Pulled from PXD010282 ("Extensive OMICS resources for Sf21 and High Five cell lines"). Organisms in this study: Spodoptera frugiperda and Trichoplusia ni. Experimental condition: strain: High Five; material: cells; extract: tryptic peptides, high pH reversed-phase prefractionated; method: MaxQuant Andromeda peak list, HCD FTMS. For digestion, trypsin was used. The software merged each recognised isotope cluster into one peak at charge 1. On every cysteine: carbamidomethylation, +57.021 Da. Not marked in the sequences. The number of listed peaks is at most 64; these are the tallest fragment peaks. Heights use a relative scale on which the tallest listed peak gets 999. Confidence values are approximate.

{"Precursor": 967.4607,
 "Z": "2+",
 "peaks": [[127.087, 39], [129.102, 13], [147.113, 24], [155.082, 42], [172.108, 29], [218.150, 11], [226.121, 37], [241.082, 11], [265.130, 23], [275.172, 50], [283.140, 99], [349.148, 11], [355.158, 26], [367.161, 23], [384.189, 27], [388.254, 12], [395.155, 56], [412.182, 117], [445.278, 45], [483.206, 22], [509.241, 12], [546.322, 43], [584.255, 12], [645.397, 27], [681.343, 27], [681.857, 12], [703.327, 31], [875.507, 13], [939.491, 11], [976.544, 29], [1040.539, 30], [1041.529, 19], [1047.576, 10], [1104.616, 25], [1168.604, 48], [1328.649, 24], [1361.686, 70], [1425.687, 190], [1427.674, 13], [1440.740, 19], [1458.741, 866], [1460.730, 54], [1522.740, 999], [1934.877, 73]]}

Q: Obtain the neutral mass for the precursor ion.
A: First m/z − 1.00728, then × 2: 1932.907 Da.

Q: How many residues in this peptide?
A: Its length is 19 residues.

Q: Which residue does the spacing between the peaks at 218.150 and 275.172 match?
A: Taking the difference yields 57.022, in agreement with glycine (G), residue mass 57.021.

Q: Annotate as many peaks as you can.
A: 147.113: y1 +K; 218.150: y2 +A; 275.172: y3 +G; 388.254: y4 +L; 445.278: y5 +G; 546.322: y6 +T; 645.397: y7 +V; 939.491: y9 +FM(ox); 1040.539: y10 +T; 1168.604: y12 +GA; 1328.649: y13 +C; 1425.687: y14 +P; 1522.740: y15 +P; 155.082: b2 +GP; 283.140: b3 +Q; 412.182: b4 +E; 509.241: b5 +P; 129.102: y1-H2O; 976.544: y10-CH4SO; 1361.686: y14-CH4SO; 1458.741: y15-CH4SO; 265.130: b3-H2O; 395.155: b4-NH3; 127.087: a2; 384.189: a4; 483.206: internal PPCGA

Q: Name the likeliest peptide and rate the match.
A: GPQEPPCGATFM(ox)VTGLGAK (confidence 0.99)

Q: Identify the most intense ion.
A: The ion observed at m/z 1522.740 is y15. It represents the last 15 residues (PPCGATFMVTGLGAK), charge 1+.

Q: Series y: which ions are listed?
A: y1, y2, y3, y4, y5, y6, y7, y9, y10, y12, y13, y14 and y15.